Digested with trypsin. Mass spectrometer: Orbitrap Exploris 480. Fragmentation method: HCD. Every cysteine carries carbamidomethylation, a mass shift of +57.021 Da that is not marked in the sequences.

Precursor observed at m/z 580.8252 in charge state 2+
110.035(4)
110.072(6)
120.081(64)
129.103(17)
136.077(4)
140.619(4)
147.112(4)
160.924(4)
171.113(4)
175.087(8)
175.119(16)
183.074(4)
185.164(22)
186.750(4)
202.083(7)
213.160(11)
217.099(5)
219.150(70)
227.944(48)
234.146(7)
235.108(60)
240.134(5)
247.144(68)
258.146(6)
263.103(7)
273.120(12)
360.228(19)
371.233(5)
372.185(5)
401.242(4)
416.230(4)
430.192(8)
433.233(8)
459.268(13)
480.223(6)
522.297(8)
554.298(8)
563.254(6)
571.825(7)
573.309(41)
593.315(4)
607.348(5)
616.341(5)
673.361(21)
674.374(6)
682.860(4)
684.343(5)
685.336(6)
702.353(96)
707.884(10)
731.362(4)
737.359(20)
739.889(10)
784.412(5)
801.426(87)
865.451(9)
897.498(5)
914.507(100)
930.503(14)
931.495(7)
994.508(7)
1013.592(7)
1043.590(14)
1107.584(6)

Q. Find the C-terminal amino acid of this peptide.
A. Arginine, written R.

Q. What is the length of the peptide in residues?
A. It has 11 residues.

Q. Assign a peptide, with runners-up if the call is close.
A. FVLVENGGVAR (0.99)

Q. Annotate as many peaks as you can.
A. imm(F) = 120.081 | internal VA = 171.113 | y1+ = 175.119 | internal VL-CO = 185.164 | internal VL = 213.160 | a2+ = 219.150 | b2+ = 247.144 | b3+ = 360.228 | y5+ = 459.268 | parent-H2O++ = 571.825 | y6+ = 573.309 | y7-H2O+ = 684.343 | y7+ = 702.353 | y8+ = 801.426 | y9+ = 914.507